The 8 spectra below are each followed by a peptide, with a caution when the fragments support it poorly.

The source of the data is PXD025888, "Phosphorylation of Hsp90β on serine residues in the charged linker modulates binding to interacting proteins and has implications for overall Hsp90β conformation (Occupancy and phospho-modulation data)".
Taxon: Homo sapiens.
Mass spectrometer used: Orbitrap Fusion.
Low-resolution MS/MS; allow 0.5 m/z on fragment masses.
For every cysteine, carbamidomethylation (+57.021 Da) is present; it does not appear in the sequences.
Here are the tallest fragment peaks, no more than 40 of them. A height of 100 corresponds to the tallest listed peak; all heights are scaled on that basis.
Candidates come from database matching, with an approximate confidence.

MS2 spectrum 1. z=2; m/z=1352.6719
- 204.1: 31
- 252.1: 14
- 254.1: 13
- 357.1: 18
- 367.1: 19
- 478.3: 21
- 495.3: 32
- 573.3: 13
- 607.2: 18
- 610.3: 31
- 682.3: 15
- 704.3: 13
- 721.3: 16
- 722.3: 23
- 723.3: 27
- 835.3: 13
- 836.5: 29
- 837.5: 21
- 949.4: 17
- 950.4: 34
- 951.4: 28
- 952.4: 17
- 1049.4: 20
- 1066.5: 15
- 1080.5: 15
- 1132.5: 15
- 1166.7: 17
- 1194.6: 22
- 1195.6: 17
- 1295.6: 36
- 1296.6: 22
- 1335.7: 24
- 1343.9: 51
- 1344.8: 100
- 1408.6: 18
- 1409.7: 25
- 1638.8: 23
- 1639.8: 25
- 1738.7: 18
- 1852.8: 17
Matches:
1) QEDK(+8)DDLDVTELTNEDLLDQLVK(+8), 0.99
Formula: C101[13C]12H186N24[15N]4O47 | Matched intensity: 63% | Cleavages seen: 13 of 22 | Residues the ladder does not order: Q1-D3, K4-L7, D8-V9, T10-E11, E15-D16, V22-K23
Peak labels: 254.1 is y2 +VK(+8) | 367.1 is y3 +L | 495.3 is y4 +Q | 610.3 is y5 +D | 723.3 is y6 +L | 836.5 is y7 +L | 1080.5 is y9 +ED | 1194.6 is y10 +N | 1295.6 is y11 +T | 1408.6 is y12 +L | 1638.8 is y14 +TE | 1852.8 is y16 +DV | 1166.7 is y20(2+) | 1066.5 is b9 | 1409.7 is b12 +TEL | 478.3 is y4-NH3 | 607.2 is b5-NH3 | 721.3 is b6-H2O | 722.3 is b6-NH3 | 835.3 is b7-NH3 | 949.4 is b8-H2O | 950.4 is b8-NH3 | 1049.4 is b9-NH3 | 1343.9 is precursor-H2O(2+) | 1195.6 is y10 M+1 | 1639.8 is y14 M+1

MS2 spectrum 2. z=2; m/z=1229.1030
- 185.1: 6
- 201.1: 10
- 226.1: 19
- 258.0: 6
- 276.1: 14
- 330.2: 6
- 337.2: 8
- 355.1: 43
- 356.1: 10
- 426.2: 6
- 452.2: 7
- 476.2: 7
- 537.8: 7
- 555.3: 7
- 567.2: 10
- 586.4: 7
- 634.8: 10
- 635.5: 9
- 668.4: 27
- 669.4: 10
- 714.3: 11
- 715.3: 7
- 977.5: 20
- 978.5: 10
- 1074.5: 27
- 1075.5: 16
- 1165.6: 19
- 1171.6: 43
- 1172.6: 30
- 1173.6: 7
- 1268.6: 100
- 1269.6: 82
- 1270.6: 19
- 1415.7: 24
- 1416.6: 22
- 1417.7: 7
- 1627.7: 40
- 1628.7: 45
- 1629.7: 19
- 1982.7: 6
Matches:
1) EAFQPQEPDFPPPPPDLEQLR(+10), 0.99
Formula: C106[13C]6H163N23[15N]4O35 | Matched intensity: 70% | Cleavages seen: 11 of 20 | Residues the ladder does not order: E1-A2, F3-Q4, P5-E7, P8-D9, P14-D16, L17-E18, Q19-L20
Peak labels: 185.1 is y1 +R(+10) | 426.2 is y3 +QL | 668.4 is y5 +LE | 977.5 is y8 +PPD | 1074.5 is y9 +P | 1171.6 is y10 +P | 586.4 is y10(2+) | 1268.6 is y11 +P | 634.8 is y11(2+) | 1415.7 is y12 +F | 1627.7 is y14 +PD | 201.1 is b2 +EA | 476.2 is b4 +FQ | 330.2 is b3-H2O | 669.4 is y5 M+1 | 978.5 is y8 M+1 | 1075.5 is y9 M+1 | 1172.6 is y10 M+1 | 1269.6 is y11 M+1 | 1416.6 is y12 M+1 | 1628.7 is y14 M+1

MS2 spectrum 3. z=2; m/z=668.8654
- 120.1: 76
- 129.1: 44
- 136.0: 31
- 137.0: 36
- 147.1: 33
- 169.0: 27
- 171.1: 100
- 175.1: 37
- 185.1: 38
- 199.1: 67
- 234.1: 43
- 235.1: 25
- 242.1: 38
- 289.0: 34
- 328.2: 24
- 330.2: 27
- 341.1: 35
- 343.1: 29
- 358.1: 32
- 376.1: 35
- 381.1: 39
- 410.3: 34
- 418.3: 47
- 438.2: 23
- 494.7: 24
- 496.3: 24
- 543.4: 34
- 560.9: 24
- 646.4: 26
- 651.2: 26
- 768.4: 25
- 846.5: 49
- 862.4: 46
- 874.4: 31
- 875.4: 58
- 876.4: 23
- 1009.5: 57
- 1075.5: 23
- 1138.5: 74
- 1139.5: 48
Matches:
1) VVEFSELDK(+8)PR(+10), 0.99
Formula: C47[13C]12H95N9[15N]6O19 | Matched intensity: 42% | Cleavages seen: 6 of 10 | Residues the ladder does not order: S5-E6, L7-D8, K9-P10
Peak labels: 185.1 is y1 +R(+10) | 418.3 is y3 +K(+8)P | 646.4 is y5 +LD | 862.4 is y7 +SE | 1009.5 is y8 +F | 1138.5 is y9 +E | 199.1 is b2 +VV | 328.2 is b3 +E | 496.3 is y8-H2O(2+) | 560.9 is y9-H2O(2+) | 171.1 is a2 | 120.1 is immonium F | 1139.5 is y9 M+1

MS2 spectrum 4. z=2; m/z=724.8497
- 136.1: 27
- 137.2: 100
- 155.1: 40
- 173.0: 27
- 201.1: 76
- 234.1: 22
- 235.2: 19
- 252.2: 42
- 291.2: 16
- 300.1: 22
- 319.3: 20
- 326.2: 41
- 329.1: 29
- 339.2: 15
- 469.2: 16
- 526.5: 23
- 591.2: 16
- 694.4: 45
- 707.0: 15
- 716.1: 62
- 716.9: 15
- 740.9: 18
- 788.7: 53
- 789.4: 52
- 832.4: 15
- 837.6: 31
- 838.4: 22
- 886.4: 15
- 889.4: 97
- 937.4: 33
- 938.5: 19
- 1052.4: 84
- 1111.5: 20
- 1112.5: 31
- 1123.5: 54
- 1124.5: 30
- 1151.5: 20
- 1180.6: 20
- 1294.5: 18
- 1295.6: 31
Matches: unknown

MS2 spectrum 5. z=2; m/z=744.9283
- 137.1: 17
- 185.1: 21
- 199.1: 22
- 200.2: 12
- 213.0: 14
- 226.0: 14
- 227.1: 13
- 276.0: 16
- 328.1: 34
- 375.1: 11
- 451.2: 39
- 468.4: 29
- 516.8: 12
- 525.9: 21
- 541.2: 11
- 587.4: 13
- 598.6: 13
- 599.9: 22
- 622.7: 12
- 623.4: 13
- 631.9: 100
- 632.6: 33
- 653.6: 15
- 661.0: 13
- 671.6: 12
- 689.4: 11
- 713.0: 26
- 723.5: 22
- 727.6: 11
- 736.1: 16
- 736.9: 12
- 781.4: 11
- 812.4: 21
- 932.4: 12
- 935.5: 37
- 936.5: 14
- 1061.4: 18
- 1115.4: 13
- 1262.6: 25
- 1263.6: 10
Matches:
1) ILPDDPDK(+8)K(+8)PQAK(+8), 0.99
Formula: C47[13C]18H109N11[15N]6O21 | Matched intensity: 56% | Cleavages seen: 7 of 12 | Residues the ladder does not order: P3-D4, P6-D7, P10-Q11, A12-K13
Peak labels: 226.0 is y2 +AK(+8) | 451.2 is y4 +PQ | 587.4 is y5 +K(+8) | 723.5 is y6 +K(+8) | 935.5 is y8 +PD | 468.4 is y8(2+) | 525.9 is y9(2+) +D | 1262.6 is y11 +PD | 631.9 is y11(2+) | 227.1 is b2 +IL | 632.6 is b11(2+) | 137.1 is y1-H2O | 516.8 is y9-H2O(2+) | 622.7 is y11-H2O(2+) | 199.1 is a2 | 736.1 is precursor-H2O(2+) | 936.5 is y8 M+1

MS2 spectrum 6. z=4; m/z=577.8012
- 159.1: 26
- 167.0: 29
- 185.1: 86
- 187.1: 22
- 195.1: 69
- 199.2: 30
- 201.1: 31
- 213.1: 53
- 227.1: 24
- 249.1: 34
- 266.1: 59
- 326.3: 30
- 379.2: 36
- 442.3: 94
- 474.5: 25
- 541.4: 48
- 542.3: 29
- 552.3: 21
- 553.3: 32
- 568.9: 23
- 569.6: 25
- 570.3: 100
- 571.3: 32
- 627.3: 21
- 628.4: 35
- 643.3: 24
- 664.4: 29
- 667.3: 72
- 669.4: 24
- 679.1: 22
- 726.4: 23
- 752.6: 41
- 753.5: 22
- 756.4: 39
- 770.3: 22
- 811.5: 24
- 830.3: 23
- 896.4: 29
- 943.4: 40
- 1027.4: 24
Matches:
1) GHALYVEPHGHGPSLSVQGLSR(+10), 0.99
Formula: C95[13C]6H156N28[15N]4O30 | Matched intensity: 48% | Cleavages seen: 10 of 21 | Residues the ladder does not order: G1-H2, Y5-E7, P8-G12, P13-L15, G19-S21
Peak labels: 185.1 is y1 +R(+10) | 442.3 is y4 +GLS | 570.3 is y5 +Q | 669.4 is y6 +V | 756.4 is y7 +S | 195.1 is b2 +GH | 266.1 is b3 +A | 379.2 is b4 +L | 770.3 is b7 +YVE | 628.4 is b12(2+) | 552.3 is y5-H2O | 553.3 is y5-NH3 | 811.5 is b16-H2O(2+) | 167.0 is a2 | 571.3 is y5 M+1

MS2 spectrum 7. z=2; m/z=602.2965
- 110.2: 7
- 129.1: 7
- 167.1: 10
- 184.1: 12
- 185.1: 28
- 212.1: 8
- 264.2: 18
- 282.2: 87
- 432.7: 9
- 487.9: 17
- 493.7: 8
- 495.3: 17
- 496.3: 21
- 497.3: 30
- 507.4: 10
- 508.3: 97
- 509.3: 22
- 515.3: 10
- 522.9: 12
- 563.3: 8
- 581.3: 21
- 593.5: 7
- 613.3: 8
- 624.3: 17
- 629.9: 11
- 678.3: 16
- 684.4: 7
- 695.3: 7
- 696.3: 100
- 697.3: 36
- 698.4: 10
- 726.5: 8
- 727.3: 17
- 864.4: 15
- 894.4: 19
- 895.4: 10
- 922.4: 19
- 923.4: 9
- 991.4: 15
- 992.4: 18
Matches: not identified

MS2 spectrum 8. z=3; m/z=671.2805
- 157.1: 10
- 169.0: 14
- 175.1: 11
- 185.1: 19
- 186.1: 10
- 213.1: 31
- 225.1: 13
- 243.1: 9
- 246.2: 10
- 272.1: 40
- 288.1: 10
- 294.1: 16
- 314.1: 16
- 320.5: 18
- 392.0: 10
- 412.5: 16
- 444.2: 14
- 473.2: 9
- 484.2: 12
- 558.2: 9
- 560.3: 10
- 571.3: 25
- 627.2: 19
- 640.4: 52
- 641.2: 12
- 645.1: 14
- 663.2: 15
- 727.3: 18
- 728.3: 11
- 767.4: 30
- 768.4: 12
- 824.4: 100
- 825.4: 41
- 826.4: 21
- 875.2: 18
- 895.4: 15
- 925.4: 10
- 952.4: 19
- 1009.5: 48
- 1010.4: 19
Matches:
1) SHS(ph)PSSPDPDTPSPVGDSR(+10), 0.95
Formula: C72[13C]6H121N20[15N]4O36P | Matched intensity: 55% | Cleavages seen: 12 of 18 | Residues the ladder does not order: S1-H2, P4-S6, P9-D10, P14-V15, G16-D17
Peak labels: 185.1 is y1 +R(+10) | 272.1 is y2 +S | 444.2 is y4 +GD | 640.4 is y6 +PV | 727.3 is y7 +S | 824.4 is y8 +P | 925.4 is y9 +T | 627.2 is y12(2+) +DPD | 225.1 is b2 +SH | 392.0 is b3 +S(ph) | 663.2 is b6 +PSS | 875.2 is b8 +PD | 560.3 is y11-H2O(2+) | 294.1 is b3-H3PO4 | 558.2 is b5-H2O | 645.1 is b6-H2O | 641.2 is y6 M+1 | 728.3 is y7 M+1 | 825.4 is y8 M+1